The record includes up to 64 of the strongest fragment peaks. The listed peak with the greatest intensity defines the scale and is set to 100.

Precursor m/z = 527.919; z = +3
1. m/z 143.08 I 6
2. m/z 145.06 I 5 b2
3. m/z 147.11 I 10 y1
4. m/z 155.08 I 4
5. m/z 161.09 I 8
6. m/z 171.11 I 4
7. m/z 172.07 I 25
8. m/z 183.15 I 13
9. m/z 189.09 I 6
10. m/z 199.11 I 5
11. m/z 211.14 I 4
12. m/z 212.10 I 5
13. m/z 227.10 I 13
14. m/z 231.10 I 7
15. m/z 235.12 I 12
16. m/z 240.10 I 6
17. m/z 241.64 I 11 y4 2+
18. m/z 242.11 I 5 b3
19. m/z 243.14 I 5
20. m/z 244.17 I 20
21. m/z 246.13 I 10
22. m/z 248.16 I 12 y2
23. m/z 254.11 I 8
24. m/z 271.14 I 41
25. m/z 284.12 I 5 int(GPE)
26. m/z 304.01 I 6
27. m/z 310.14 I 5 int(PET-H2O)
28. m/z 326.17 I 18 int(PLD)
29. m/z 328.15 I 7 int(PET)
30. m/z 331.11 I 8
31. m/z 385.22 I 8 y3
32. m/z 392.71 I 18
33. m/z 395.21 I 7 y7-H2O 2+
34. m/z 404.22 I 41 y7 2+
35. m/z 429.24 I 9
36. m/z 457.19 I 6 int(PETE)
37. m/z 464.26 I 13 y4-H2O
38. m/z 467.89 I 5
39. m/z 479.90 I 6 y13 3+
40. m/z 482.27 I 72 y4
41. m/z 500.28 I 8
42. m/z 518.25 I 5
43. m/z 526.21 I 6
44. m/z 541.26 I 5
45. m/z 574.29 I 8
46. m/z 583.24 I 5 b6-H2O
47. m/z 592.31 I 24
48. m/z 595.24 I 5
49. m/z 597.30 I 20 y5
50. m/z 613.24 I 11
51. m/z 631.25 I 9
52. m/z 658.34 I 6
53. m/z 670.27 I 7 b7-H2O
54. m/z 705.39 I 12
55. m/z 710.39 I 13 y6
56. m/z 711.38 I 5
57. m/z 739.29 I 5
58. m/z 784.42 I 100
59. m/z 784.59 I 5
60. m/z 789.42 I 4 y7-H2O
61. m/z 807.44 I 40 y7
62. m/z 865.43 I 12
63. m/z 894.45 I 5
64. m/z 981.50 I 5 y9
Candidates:
1. SGPETESSPLDPHTK: almost certain
Modified residues: none; Formula: C66H104N18O27; Intensity explained: 40%; Species: Bos taurus
Likely also present: STC[Carbamidomethyl]IYGGAPK [z=2] - 189.09: b2, 244.17: y2, 429.24: y5, 592.31: y6, 705.39: y7, 865.43: y8

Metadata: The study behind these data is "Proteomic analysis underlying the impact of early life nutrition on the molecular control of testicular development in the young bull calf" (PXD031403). Sample origin: Bos taurus. Sample conditions: material: testes parenchyma. Digest: trypsin. Acquisition: HCD on Q Exactive.